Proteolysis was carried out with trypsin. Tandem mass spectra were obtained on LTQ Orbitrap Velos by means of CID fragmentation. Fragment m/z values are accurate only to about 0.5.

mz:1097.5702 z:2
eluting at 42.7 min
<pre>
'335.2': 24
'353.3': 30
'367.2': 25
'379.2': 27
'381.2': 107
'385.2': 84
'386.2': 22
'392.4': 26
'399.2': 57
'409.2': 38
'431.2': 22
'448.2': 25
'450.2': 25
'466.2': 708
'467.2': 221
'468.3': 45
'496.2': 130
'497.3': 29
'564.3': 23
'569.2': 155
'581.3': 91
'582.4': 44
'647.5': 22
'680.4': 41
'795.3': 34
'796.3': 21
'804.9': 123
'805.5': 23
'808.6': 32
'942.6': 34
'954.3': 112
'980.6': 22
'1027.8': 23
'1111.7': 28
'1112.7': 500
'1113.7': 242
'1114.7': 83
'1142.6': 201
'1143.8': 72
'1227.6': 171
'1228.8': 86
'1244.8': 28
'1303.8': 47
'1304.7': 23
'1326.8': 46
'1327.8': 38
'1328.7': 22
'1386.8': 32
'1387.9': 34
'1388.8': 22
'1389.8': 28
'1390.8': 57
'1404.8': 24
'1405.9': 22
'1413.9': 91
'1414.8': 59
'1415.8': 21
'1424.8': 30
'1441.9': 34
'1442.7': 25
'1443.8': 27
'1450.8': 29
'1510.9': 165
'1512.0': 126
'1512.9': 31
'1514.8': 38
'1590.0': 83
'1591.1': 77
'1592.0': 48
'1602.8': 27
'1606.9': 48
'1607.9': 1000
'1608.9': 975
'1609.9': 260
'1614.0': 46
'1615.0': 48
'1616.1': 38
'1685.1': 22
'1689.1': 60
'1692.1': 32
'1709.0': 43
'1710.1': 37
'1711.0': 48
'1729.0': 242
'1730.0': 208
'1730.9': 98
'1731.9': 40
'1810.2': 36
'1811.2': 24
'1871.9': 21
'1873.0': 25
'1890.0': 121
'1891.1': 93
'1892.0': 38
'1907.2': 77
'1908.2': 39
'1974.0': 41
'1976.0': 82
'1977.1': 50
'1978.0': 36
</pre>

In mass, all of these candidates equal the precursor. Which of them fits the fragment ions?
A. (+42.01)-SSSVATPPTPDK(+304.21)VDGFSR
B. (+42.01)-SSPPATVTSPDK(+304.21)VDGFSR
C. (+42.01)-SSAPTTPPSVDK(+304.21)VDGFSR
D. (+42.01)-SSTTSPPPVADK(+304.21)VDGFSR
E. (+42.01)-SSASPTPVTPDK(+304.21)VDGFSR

Final answer: C, (+42.01)-SSAPTTPPSVDK(+304.21)VDGFSR. Looking at matched b and y ions, we get 11 for A, 11 for B, 20 for C, 13 for D and 12 for E.

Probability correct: 0.99
Fragment annotation: {"409.2": "y3+", "466.2": "y4+", "581.3": "y5+", "680.4": "y6+", "1112.7": "y7+", "1227.6": "y8+", "1326.8": "y9+", "1413.9": "y10+", "1510.9": "y11+", "1607.9": "y12+", "804.9": "y12++", "1709.0": "y13+", "1810.2": "y14+", "1907.2": "y15+", "954.3": "y15++", "385.2": "b4+", "1514.8": "b12+", "1614.0": "b13+", "1729.0": "b14+", "448.2": "y4-H2O+", "564.3": "y5-NH3+", "1890.0": "y15-NH3+", "367.2": "b4-H2O+", "569.2": "b6-H2O+", "1711.0": "b14-H2O+", "386.2": "b4+ iso1", "467.2": "y4+ iso1", "582.4": "y5+ iso1", "1113.7": "y7+ iso1", "1228.8": "y8+ iso1", "1327.8": "y9+ iso1", "1414.8": "y10+ iso1", "1512.0": "y11+ iso1", "1608.9": "y12+ iso1", "1615.0": "b13+ iso1", "1710.1": "y13+ iso1", "1730.0": "b14+ iso1", "1811.2": "y14+ iso1", "1891.1": "y15-NH3+ iso1", "1908.2": "y15+ iso1"}